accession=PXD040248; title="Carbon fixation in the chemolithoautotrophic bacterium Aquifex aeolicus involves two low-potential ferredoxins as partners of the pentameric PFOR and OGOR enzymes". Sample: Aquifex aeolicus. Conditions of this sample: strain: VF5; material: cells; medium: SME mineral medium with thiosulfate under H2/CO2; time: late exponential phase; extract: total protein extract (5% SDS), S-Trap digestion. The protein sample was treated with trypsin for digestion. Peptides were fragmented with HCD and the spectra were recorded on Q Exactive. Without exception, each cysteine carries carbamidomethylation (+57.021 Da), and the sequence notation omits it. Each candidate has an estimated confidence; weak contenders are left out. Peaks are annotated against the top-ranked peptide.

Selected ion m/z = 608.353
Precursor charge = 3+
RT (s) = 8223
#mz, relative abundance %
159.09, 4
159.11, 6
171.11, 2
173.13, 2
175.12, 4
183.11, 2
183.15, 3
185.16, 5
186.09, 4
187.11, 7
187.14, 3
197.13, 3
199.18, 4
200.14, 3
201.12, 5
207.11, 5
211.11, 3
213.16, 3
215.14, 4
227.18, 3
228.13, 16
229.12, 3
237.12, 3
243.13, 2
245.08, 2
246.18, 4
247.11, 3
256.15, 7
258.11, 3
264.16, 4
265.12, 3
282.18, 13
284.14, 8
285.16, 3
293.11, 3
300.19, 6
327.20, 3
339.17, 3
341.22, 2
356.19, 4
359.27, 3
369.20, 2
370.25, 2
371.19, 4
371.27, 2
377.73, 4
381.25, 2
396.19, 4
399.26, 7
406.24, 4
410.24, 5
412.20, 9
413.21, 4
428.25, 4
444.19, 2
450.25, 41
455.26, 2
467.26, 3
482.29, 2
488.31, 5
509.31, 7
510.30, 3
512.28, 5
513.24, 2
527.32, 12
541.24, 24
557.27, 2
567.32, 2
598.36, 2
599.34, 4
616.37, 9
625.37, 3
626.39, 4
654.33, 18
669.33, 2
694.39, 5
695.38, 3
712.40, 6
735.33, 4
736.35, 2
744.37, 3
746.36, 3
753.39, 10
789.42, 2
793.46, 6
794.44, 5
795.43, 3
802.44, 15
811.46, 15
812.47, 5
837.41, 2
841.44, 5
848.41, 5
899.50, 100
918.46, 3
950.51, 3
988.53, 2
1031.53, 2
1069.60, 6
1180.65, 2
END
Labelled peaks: 246.18 y2, 359.27 y3, 488.31 y4, 616.37 y5, 802.44 y6, 899.50 y7, 450.25 y7²⁺, 1069.60 y9, 599.34 y10²⁺, 187.11 b2, 300.19 b3, 399.26 b4, 527.32 b5, 598.36 y5-H2O, 282.18 b3-H2O, 381.25 b4-H2O, 509.31 b5-H2O, 793.46 b8-H2O, 794.44 b8-NH3, 159.11 a2, 371.27 a4, 171.11 int. GI, 173.13 int. SI-CO, 183.11 int. SI-H2O, 185.16 int. IV-CO, 186.09 int. QG, 200.14 int. VQ-CO, 201.12 int. SI, 213.16 int. IV, 215.14 int. EI-CO, 228.13 int. VQ, 243.13 int. EI, 256.15 int. PW-CO, 258.11 int. QE, 284.14 int. PW, 285.16 int. VQG, 327.20 int. VQV, 341.22 int. IVQ, 356.19 int. QVQ, 371.19 int. QEI, 412.20 int. PWQ, 428.25 int. SIVQ, 444.19 int. WQE, 455.26 int. VQVQ, 541.24 int. PWQE, 557.27 int. WQEI, 654.33 int. PWQEI, 753.39 int. PWQEIV, 159.09 imm W
Best candidate: VSIVQVQGIPWQEIVK
Chance of being right: 0.99
Calculated monoisotopic mass: 1822.0353 Da
Share of listed intensity explained: 71%
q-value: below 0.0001
Protein: UspA domain-containing protein (aq_1024, O67136)
Protein positions: 95-110
Measured neutral mass: 1822.037 Da
Residues whose order the peaks leave open: V1-S2, G8-I9, V15-K16